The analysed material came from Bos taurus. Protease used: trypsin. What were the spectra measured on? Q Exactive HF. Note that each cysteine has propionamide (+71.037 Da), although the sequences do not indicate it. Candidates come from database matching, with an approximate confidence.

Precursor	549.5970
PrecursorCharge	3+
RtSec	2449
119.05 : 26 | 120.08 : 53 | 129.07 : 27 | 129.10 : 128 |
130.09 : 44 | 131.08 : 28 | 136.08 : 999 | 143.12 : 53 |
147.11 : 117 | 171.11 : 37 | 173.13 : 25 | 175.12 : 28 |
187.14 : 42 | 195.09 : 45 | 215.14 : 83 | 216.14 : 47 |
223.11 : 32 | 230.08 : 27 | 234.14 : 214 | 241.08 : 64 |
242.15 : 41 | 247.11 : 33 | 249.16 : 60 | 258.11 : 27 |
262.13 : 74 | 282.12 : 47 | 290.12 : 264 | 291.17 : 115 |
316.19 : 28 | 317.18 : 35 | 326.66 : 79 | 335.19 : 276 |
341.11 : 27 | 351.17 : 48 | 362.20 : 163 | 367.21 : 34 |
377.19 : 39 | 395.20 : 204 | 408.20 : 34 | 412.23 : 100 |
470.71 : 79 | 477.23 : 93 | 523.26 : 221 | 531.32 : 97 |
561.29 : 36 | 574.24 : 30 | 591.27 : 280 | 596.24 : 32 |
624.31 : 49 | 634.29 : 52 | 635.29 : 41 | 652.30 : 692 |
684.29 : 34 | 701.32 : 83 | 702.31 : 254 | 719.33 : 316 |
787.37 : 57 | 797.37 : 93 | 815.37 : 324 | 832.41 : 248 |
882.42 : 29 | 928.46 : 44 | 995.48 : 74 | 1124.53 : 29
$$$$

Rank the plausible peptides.
HGSLQEYLQNDAGSK (secure)

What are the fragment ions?
y1 at 147.11; y2 at 234.14; y3 at 291.17; y4 at 362.20; y5 at 477.23; y6 at 591.27; y7 at 719.33; y8 at 832.41; y9 at 995.48; y10 at 1124.53; b2 at 195.09; b3 at 282.12; b4 at 395.20; b5 at 523.26; b5 2+ at 262.13; b6 at 652.30; b6 2+ at 326.66; b7 at 815.37; y1-H2O at 129.10; y1-NH3 at 130.09; y2-H2O at 216.14; y7-H2O at 701.32; y7-NH3 at 702.31; y7-H2O 2+ at 351.17; b4-H2O at 377.19; b6-H2O at 634.29; a4 at 367.21; a6 at 624.31; a7 at 787.37; internal AG at 129.07; internal LQ at 242.15; internal QE at 258.11; immonium Y at 136.08

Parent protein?
Tyrosine-protein kinase (FRK, E1BPI3), residues 321 to 335.

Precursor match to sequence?
Taking 549.5971 as the calculated m/z, the error equals -0.3 ppm.

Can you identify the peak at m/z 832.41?
At m/z 832.41 the ion is y8, which denotes the last 8 residues (LQNDAGSK), charge 1+.